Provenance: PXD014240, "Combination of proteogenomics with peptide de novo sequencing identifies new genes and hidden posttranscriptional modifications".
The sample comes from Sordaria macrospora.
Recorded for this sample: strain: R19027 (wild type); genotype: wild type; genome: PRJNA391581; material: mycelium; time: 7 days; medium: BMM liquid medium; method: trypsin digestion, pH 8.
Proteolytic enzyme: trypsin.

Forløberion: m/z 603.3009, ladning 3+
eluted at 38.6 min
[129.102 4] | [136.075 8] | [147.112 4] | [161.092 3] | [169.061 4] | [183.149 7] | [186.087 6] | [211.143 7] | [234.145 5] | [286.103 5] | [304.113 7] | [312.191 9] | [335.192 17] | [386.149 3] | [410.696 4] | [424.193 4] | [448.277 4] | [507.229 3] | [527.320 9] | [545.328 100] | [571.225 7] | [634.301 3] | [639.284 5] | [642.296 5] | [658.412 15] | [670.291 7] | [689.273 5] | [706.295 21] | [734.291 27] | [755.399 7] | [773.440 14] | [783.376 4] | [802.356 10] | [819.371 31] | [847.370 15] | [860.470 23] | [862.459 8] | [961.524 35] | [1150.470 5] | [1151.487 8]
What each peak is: y1+ 147.112, y2+ 234.145, y3+ 335.192, y4+ 448.277, y5+ 545.328, y6+ 658.412, y7+ 773.440, y8+ 860.470, y9+ 961.524, b2+ 186.087, b4+ 424.193, b5+ 571.225, b6+ 734.291, b7+ 847.370, b10+ 1150.470, y1-H2O+ 129.102, y5-H2O+ 527.320, b2-NH3+ 169.061, b5-CH4SO+ 507.229, b6-CH4SO+ 670.291, b7-CH4SO+ 783.376, a6+ 706.295, int IP-CO 183.149, int IP 211.143, int TSD-H2O 286.103, int TSD 304.113, int PLT 312.191, int THM(ox) 386.149, immonium Y 136.075
Peptide: GQTHM(ox)YITSDIPLTSK
ID confidence: secure, 99%
Theoretical neutral mass: 1806.8822 Da; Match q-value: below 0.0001; From protein: Adenosine deaminase domain-containing protein (SMACR_07113, A0A8S8ZWW9); Order not fixed by the main ion series: G1-Q2, T3-H4